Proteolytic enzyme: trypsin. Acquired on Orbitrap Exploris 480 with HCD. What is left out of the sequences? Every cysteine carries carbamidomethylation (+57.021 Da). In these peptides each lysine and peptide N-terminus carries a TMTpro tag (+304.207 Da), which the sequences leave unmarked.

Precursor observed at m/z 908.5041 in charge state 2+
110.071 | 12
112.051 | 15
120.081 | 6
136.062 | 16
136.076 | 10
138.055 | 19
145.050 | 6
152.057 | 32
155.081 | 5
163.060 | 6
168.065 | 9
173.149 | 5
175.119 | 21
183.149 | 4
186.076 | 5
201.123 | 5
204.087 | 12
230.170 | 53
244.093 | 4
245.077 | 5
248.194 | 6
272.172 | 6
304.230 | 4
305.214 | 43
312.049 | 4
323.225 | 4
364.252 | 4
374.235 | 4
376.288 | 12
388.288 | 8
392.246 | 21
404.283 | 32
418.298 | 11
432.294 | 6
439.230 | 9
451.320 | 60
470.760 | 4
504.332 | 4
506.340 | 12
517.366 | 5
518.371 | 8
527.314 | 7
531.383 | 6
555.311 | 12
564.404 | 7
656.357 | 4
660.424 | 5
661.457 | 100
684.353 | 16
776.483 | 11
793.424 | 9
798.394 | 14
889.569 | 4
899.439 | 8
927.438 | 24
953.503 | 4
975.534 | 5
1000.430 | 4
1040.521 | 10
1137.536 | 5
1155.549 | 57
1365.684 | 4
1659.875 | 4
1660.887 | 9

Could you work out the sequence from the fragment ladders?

Precursor (2+) at m/z 908.5041: neutral mass 1814.994 Da.

Beginning at water plus a proton (19.018), read the y ions from the C-terminus:
y1 451.320: +432.302 = K(+304.21)
y2 564.404: +113.084 = L/I
y3 661.457: +97.053 = P
y4 776.483: +115.026 = D
y5 889.569: +113.086 = L/I
The whole peptide (MH+) lies 926.43 above the last y ion, matching an unresolved gap

Take a proton (1.007) as the start and read the b series from the N-terminus:
b1 392.246: +391.239 = S with the terminal +304.21
b2 555.311: +163.065 = Y
b3 684.353: +129.042 = E
b4 798.394: +114.041 = N
b5 927.438: +129.044 = E
b6 1040.521: +113.083 = L/I
b7 1155.549: +115.028 = D
b9 1365.684: +210.135 = perhaps L/I + P (order unknown)
Subtracting water and the last b ion from MH+: 432.31 = K(+304.21)

The peptide in the match is SYENELDPLK, at 1814.991 Da by calculation. The masses do not tell L from I, so that choice is not read from the ladders.

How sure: confident
Ions assigned: 661.457 [y(3)], 451.320 [y(1)], 1155.549 [b(7)], 305.214 [cleaved tag], 927.438 [b(5)], 392.246 [b(1)], 684.353 [b(3)], 798.394 [b(4)], 555.311 [b(2)], 776.483 [y(4)], 1040.521 [b(6)], 136.076 [immonium Y], 899.439 [a(5)], 564.404 [y(2)], 527.314 [a(2)], 1137.536 [b(7)-H2O], 364.252 [a(1)], 244.093 [internal EN], 656.357 [a(3)], 1365.684 [b(9)], 889.569 [y(5)]